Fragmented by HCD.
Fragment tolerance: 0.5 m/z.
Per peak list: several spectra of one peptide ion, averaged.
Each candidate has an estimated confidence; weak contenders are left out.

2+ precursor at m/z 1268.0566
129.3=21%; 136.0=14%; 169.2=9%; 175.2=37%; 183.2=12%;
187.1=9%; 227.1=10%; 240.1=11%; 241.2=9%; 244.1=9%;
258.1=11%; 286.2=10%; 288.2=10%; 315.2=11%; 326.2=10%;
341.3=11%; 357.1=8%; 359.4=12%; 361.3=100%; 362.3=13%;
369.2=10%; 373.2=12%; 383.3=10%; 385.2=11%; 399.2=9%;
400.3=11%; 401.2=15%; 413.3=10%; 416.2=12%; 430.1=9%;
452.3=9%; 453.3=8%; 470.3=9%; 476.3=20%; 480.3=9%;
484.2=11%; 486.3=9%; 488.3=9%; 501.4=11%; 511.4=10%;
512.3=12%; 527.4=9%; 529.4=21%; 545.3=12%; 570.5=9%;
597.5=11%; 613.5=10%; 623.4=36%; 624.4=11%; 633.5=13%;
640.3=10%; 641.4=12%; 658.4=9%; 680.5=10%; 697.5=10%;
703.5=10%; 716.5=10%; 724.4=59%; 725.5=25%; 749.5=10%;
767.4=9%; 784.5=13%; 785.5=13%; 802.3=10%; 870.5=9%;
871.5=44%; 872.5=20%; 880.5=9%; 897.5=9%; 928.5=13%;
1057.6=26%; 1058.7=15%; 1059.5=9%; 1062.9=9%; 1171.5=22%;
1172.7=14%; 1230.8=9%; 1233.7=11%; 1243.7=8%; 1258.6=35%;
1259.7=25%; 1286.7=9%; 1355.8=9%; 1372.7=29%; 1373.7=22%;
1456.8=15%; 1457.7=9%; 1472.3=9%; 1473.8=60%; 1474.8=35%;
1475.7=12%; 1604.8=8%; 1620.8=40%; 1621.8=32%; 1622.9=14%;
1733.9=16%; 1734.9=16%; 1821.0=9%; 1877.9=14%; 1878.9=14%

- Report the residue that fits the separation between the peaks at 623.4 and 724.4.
  They sit 101.0 apart, and that matches threonine (T) (residue mass 101.0).

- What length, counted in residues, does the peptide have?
  22 amino acid residues.

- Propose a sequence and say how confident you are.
    LGDDQEGSLFTNSNWFTFDGER (0.99)

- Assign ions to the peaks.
  y1 175.2
y3 361.3
y4 476.3
y5 623.4
y6 724.4
y7 871.5
y8 1057.6
y9 1171.5
y10 1258.6
y11 1372.7
y12 1473.8
y13 1620.8
y14 1733.9
y15 1821.0
y16 1877.9
b3 286.2
b4 401.2
b5 529.4
b6 658.4
b4-H2O 383.3
b5-H2O 511.4
b5-NH3 512.3
b6-H2O 640.3
b6-NH3 641.4
b8-H2O 784.5
b9-H2O 897.5
y3 iso1 362.3
y5 iso1 624.4
y6 iso1 725.5
y7 iso1 872.5
y8 iso1 1058.7
y9 iso1 1172.7
y11 iso1 1373.7
y12 iso1 1474.8
y13 iso1 1621.8
y14 iso1 1734.9
y16 iso1 1878.9

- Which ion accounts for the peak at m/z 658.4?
  The ion at m/z 658.4 is b6, corresponding to the first 6 residues (LGDDQE), charge 1+.